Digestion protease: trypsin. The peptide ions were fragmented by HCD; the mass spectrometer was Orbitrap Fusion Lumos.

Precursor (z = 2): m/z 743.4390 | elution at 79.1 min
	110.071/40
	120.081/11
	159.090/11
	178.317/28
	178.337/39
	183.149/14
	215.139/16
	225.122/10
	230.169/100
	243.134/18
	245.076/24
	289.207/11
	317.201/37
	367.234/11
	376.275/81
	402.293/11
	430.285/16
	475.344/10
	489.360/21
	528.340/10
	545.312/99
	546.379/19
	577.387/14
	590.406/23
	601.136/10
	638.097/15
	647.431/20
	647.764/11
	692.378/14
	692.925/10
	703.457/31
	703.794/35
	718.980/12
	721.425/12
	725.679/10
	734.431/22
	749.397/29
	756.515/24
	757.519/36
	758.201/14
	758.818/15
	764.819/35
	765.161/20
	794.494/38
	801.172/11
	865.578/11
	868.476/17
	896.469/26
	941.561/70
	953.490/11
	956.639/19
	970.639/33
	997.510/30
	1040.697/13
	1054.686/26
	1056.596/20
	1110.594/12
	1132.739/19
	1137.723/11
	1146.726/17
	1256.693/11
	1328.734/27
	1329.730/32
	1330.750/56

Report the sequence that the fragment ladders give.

The precursor is at m/z 743.4390, its charge is 2+, and its neutral mass is 1484.863 Da.

The y series goes from the C-terminus, and its starting value is water plus a proton (19.018):
y1 376.275: +357.257 = K(+229.16)
y2 489.360: +113.085 = L/I
y3 590.406: +101.046 = T
y5 794.494: +204.088 = a mass that would fit F + G
y6 941.561: +147.067 = F
y7 1056.596: +115.035 = D
Step from the final y ion to the whole peptide (MH+): 429.27 = a mass that would fit L/I + S, or T + V, after taking off the terminal +229.16

b series, reading in from the N-terminus, initial value a proton (1.007):
b1 317.201: +316.194 = S with the terminal +229.16
b2 430.285: +113.084 = L/I
b3 545.312: +115.027 = D
b4 692.378: +147.066 = F
b5 749.397: +57.019 = G
b6 896.469: +147.072 = F
b7 997.510: +101.041 = T
b8 1110.594: +113.084 = L/I
Last b -> MH+ - H2O (whole peptide): 357.27 = K(+229.16)

The peptide that matches is [+229.1629]-SLDFGFTIK[+229.1629], with a calculated mass of 1484.864 Da. The steps do not tell L from I, so the letters chosen there are not shown by the ladders.

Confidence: 99%
Ions assigned:
  376.275 y1
  489.360 y2
  590.406 y3
  794.494 y5
  941.561 y6
  1056.596 y7
  317.201 b1
  430.285 b2
  545.312 b3
  692.378 b4
  749.397 b5
  896.469 b6
  997.510 b7
  1110.594 b8
  289.207 a1
  402.293 a2
  868.476 a6
  734.431 precursor-H2O^2+
  120.081 Imm-F
  230.169 cleaved tag